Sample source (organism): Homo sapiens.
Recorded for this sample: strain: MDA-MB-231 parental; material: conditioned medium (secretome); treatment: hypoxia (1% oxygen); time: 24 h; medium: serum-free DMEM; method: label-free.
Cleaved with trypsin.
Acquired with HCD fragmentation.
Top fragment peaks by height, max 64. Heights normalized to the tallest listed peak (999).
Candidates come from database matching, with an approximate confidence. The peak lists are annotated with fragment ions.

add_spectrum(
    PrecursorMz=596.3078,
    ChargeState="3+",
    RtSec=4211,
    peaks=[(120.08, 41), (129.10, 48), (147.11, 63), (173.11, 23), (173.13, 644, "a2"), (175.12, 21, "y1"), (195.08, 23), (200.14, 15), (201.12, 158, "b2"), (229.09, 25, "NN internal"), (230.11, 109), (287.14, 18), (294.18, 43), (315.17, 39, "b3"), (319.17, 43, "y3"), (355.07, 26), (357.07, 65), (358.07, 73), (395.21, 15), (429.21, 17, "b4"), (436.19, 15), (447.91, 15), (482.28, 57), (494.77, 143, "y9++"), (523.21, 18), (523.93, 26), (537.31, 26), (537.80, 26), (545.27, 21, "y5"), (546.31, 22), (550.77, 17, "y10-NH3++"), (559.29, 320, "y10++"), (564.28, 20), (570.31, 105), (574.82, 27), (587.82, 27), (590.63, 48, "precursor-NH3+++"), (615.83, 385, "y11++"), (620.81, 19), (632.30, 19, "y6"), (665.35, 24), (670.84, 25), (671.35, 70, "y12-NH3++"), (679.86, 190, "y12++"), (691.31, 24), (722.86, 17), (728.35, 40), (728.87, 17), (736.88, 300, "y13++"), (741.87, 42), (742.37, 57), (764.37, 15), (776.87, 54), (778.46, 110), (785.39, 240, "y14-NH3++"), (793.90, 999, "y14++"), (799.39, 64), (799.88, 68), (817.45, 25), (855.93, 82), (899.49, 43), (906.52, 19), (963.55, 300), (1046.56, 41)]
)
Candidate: SLNNQIESIRSPEGSR
Confidence in the match: 99%
Modifications: none; Molecular formula: C72H123N25O28; Calculated monoisotopic mass: 1785.8969 Da; Error: +2.6 ppm; Bond coverage: 10 of 15; Order not fixed by the main ion series: S1-L2, S8-R10, P12-E13, G14-S15